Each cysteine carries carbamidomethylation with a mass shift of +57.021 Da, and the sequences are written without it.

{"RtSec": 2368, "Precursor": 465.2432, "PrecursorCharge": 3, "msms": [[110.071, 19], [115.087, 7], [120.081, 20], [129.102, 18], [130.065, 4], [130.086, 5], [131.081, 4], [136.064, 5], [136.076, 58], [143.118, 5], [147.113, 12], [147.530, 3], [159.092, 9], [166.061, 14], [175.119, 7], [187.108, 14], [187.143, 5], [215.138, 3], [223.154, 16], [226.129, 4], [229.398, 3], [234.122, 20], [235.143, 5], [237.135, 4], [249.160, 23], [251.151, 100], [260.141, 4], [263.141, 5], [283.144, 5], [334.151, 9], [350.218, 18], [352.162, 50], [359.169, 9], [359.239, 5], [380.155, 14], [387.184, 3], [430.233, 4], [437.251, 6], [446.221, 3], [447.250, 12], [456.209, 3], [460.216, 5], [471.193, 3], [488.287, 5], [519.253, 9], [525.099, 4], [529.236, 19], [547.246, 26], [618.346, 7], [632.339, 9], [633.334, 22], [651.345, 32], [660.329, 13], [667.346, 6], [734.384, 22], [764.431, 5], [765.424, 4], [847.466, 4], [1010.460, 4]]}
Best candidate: RSDTSLTWNSVK - firm
Modifications: none
Monoisotopic mass: 1392.6997 Da
Mass error: +5.8 ppm
Intensity explained: 27%
Bond coverage: 7 of 11
Protein match: Lactotransferrin (LTF, P02788)
Protein positions: 462-473
Neutral mass: 1392.708 Da
Marked peaks: 147.113 is y1 +K, 447.250 is y4 +NSV, 633.334 is y5 +W, 734.384 is y6 +T, 847.466 is y7 +L, 359.169 is b3 +RSD, 460.216 is b4 +T, 547.246 is b5 +S, 660.329 is b6 +L, 129.102 is y1-H2O, 130.086 is y1-NH3, 430.233 is y4-NH3, 226.129 is b2-H2O, 529.236 is b5-H2O, 519.253 is a5, 632.339 is a6, 159.092 is W immonium

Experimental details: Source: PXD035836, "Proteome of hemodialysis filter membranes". Material from Homo sapiens was analysed. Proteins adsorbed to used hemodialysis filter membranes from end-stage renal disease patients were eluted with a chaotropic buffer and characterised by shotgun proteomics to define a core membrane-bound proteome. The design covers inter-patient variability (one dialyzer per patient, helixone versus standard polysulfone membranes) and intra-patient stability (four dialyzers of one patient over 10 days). Conditions of this sample: material: hemodialysis membrane eluate; clinical group: end stage renal disease; treatment: hemodialysis; extract: chaotropic buffer elution; time: day 5; method: Orbitrap Exploris 480 with FAIMS. Digestion enzyme: trypsin. MS2 fragmentation method: HCD.